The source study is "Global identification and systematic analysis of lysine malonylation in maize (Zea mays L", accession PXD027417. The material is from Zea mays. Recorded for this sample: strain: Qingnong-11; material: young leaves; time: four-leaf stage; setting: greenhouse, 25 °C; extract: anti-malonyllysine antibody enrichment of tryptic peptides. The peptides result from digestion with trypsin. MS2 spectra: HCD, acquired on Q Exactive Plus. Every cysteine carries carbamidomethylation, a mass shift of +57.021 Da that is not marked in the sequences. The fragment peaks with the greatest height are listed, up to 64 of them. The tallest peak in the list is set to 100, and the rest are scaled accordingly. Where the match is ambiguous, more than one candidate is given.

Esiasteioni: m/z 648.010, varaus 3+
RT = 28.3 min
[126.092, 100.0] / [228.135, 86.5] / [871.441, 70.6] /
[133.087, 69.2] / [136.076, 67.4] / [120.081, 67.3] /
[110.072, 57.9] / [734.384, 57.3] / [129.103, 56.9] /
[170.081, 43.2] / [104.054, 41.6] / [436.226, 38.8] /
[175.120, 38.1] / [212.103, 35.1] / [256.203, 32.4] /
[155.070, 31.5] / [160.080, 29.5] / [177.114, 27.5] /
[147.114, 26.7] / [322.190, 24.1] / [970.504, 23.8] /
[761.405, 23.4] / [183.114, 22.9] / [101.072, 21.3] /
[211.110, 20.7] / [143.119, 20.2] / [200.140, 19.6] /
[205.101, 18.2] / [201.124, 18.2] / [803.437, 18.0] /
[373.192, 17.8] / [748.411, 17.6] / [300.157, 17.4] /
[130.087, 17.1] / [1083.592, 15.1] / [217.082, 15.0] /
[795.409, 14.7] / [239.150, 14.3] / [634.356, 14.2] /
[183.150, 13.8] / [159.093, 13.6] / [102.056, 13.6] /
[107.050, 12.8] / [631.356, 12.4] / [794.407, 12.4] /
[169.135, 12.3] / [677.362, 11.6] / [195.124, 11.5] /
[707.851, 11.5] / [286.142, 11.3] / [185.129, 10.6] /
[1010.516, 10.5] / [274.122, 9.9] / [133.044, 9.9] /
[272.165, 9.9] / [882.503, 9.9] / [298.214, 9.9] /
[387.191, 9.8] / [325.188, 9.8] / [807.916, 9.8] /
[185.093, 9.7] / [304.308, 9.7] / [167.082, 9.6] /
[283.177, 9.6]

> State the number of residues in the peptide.
Residues: 17.

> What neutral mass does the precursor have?
Take the m/z, subtract 1.00728, multiply what remains by 3, and you get 1941.008 Da.

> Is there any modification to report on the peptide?
Yes. The peptide carries the following: malonylation on K3.

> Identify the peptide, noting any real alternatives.
1. MTK[Malonyl]DLALLVHGSSNITR: confident, 99%

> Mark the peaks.
  104.05 imm. M
  110.07 imm. H
  175.12 y1+
  195.12 y3++
  205.10 a2+
  298.21 internal LAL
  300.16 internal DLA
  436.23 y8++
  634.36 y12++
  677.36 y6+
  734.38 y7+
  748.41 y14++
  871.44 y8+
  970.50 y9+
  1083.59 y10+

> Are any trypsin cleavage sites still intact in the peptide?
None.

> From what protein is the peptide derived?
Isocitrate dehydrogenase [NADP] (B4FN97), residues 372 to 388 (shared; other genes: 3).